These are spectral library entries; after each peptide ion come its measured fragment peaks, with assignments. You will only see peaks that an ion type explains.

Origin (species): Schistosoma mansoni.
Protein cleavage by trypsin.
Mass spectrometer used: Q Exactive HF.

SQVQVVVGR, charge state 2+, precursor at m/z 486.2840
{72.081, 13} immonium V / {101.071, 4} immonium Q / {158.092, 2} y1-NH3+ /
{171.149, 1} internal VV-CO / {175.119, 8} y1+ / {188.103, 4} a2+ /
{198.087, 3} b2-H2O+ / {199.071, 9} b2-NH3+ / {199.144, 2} internal VV /
{215.113, 2} y2-NH3+ / {216.097, 65} b2+ / {228.134, 11} internal QV /
{232.140, 7} y2+ / {298.140, 1} b3-NH3+ / {314.182, 4} y3-NH3+ /
{315.166, 7} b3+ / {327.202, 7} internal VQV / {331.208, 10} y3+ /
{413.249, 1} y4-NH3+ / {426.201, 1} b4-NH3+ / {426.270, 4} internal VQVV /
{430.276, 32} y4+ / {443.225, 2} b4+ / {529.344, 60} y5+ /
{640.376, 17} y6-NH3+ / {657.404, 73} y6+ / {756.471, 100} y7+ /
{867.506, 4} y8-NH3+
Estimated probability: 0.99

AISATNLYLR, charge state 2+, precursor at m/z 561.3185
{86.097, 56} immonium L/I / {87.055, 2} immonium N / {131.081, 1} internal SA-CO /
{136.075, 3} immonium Y / {141.065, 1} internal SA-H2O / {157.133, 43} a2+ /
{159.076, 4} internal SA / {175.119, 10} y1+ / {185.128, 8} b2+ /
{254.149, 6} b3-H2O+ / {271.176, 1} y2-NH3+ / {288.202, 2} y2+ /
{329.182, 1} internal TNL / {451.266, 4} y3+ / {564.352, 4} y4+ /
{678.391, 13} y5+ / {779.438, 24} y6+ / {850.477, 17} y7+ /
{937.509, 100} y8+
Estimated probability: 0.99

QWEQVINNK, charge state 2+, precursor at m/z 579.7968
{84.045, 32} immonium E-H2O / {84.081, 39} immonium K-NH3 / {86.097, 100} immonium L/I /
{101.071, 18} a1+ / {102.055, 32} immonium E / {129.102, 52} y1-H2O+ /
{130.086, 13} y1-NH3+ / {147.112, 28} y1+ / {261.155, 28} y2+ /
{287.150, 21} a2+ / {297.134, 18} b2-H2O+ / {298.118, 39} b2-NH3+ /
{358.171, 22} y3-NH3+ / {375.198, 60} y3+ / {426.177, 11} b3-H2O+ /
{427.161, 21} b3-NH3+ / {444.189, 8} b3+ / {488.282, 46} y4+ /
{554.235, 43} b4-H2O+ / {587.352, 42} y5+ / {653.300, 37} b5-H2O+ /
{698.381, 18} y6-NH3+ / {715.409, 18} y6+ / {766.391, 29} b6-H2O+ /
{844.453, 27} y7+
Estimated probability: 0.99

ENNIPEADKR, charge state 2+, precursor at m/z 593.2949
{84.044, 2} immonium E-H2O / {84.081, 2} immonium K-NH3 / {86.097, 6} immonium L/I /
{112.087, 2} immonium R-NH3 / {175.119, 9} y1+ / {226.081, 8} b2-H2O+ /
{244.092, 16} b2+ / {303.213, 33} y2+ / {340.125, 15} b3-H2O+ /
{341.106, 2} b3-NH3+ / {358.135, 19} b3+ / {489.279, 5} y4+ /
{697.357, 5} y6-H2O+ / {715.372, 100} y6+ / {942.493, 4} y8+
Estimated probability: 0.99